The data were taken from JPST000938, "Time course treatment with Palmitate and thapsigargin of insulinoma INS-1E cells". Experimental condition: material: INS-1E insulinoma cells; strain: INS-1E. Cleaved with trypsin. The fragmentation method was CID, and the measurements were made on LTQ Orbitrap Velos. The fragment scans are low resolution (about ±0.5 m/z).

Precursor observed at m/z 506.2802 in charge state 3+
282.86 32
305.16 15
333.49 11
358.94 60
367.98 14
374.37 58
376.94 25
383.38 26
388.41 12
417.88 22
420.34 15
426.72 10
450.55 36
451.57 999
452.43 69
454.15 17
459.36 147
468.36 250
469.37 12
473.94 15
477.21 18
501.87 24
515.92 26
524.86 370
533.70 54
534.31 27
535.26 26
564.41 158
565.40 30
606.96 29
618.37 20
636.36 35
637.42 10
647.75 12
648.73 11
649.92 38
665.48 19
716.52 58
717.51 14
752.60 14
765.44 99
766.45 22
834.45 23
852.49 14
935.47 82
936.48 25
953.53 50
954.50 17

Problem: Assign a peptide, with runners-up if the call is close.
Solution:
1. [iTRAQ8plex]-DDTESTLK[iTRAQ8plex] (99%)

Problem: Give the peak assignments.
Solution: 451.57 y1, 564.41 y2, 282.86 y2^2, 376.94 y4^2, 636.36 b3, 765.44 b4, 383.38 b4^2, 852.49 b5, 953.53 b6, 618.37 b3-H2O, 374.37 b4-H2O^2, 834.45 b5-H2O, 417.88 b5-H2O^2, 935.47 b6-H2O, 468.36 b6-H2O^2, 524.86 b7-H2O^2, 452.43 y1 isotope, 565.40 y2 isotope, 637.42 b3 isotope, 766.45 b4 isotope, 936.48 b6-H2O isotope, 954.50 b6 isotope

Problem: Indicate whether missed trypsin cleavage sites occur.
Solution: Count: 0.

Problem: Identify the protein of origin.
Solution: Symplekin scaffold protein (Sympk, A0A0G2K1E5, Rattus norvegicus), residues 469 to 476.

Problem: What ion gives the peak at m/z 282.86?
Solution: m/z 282.86 represents y2^2, namely the last 2 residues (LK), charge 2+.